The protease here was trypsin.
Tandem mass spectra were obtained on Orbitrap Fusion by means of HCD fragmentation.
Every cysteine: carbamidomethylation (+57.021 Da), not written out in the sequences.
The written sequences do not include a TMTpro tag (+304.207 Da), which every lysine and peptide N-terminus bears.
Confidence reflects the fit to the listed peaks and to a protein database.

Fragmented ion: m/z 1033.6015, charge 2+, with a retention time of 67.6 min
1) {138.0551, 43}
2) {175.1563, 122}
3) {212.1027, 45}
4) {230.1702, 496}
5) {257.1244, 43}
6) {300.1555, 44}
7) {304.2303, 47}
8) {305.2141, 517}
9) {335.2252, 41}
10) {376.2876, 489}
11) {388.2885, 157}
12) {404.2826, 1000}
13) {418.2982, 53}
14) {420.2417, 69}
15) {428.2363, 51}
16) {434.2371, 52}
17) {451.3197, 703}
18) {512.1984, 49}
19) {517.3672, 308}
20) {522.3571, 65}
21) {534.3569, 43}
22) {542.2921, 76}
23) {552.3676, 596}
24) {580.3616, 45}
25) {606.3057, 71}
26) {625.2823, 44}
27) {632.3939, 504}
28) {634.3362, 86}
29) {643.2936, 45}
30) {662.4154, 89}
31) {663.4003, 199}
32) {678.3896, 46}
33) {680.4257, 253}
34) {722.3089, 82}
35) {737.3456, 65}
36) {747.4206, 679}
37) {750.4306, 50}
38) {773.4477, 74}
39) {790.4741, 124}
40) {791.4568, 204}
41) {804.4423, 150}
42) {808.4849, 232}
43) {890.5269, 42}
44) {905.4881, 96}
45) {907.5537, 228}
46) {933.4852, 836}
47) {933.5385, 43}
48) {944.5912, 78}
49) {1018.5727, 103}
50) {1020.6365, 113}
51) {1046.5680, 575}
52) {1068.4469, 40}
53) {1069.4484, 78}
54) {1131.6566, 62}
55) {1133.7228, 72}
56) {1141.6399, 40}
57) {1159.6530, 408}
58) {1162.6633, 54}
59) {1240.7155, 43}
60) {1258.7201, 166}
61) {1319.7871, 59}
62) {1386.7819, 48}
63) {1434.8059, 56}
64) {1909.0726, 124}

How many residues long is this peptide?
Length: 13 residues.

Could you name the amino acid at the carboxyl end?
K = lysine.

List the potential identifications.
VLDDGELLVQQTK (99%)

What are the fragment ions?
y1 (451.3197); y2 (552.3676); y3 (680.4257); y4 (808.4849); y5 (907.5537); y6 (1020.6365); y7 (1133.7228); y9 (1319.7871); y10 (1434.8059); b1 (404.2826); b2 (517.3672); b3 (632.3939); b4 (747.4206); b5 (804.4423); b6 (933.4852); b7 (1046.5680); b8 (1159.6530); b9 (1258.7201); b10 (1386.7819); y2-H2O (534.3569); y3-H2O (662.4154); y3-NH3 (663.4003); y4-H2O (790.4741); y4-NH3 (791.4568); y5-NH3 (890.5269); b8-H2O (1141.6399); b9-H2O (1240.7155); a1 (376.2876); a6 (905.4881); a7 (1018.5727); a8 (1131.6566); int(QQ) (257.1244); int(GEL) (300.1555); tag ion (305.2141)

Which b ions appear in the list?
b1, b2, b3, b4, b5, b6, b7, b8, b9 and b10.